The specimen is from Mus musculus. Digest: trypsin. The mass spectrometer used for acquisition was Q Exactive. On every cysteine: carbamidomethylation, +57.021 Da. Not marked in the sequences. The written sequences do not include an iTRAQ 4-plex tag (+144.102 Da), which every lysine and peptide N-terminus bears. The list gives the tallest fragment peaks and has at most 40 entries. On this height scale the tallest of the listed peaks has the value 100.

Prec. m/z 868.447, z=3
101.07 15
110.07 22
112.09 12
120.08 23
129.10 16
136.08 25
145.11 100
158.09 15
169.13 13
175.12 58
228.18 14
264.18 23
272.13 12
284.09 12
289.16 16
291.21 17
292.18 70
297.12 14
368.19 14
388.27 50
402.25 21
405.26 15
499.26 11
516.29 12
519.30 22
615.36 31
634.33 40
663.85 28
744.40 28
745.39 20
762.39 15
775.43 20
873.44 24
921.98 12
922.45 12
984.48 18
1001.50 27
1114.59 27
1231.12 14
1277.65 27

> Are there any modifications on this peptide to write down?
The answer is no.

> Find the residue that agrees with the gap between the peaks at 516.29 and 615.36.
The distance between the peaks is 99.07, which fits the residue mass of valine (V), 99.07.

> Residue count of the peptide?
Its length is 18 residues.

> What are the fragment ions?
| m/z | ion |
|---|---|
| 175.12 | y1 |
| 289.16 | y2 |
| 402.25 | y3 |
| 516.29 | y4 |
| 615.36 | y5 |
| 744.40 | y6 |
| 873.44 | y7 |
| 1001.50 | y8 |
| 1114.59 | y9 |
| 1277.65 | y10 |
| 775.43 | y11^2 |
| 292.18 | b1 |
| 405.26 | b2 |
| 519.30 | b3 |
| 634.33 | b4 |
| 762.39 | b5 |
| 663.85 | b8^2 |
| 745.39 | b9^2 |
| 158.09 | y1-17 |
| 272.13 | y2-17 |
| 499.26 | y4-17 |
| 984.48 | y8-17 |
| 264.18 | a1 |
| 101.07 | immonium Q |
| 112.09 | immonium R-17 |
| 120.08 | immonium F |
| 136.08 | immonium Y |
| 145.11 | tag ion |

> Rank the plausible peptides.
FINDQYEKYLQEEVNINR (prob. 0.99)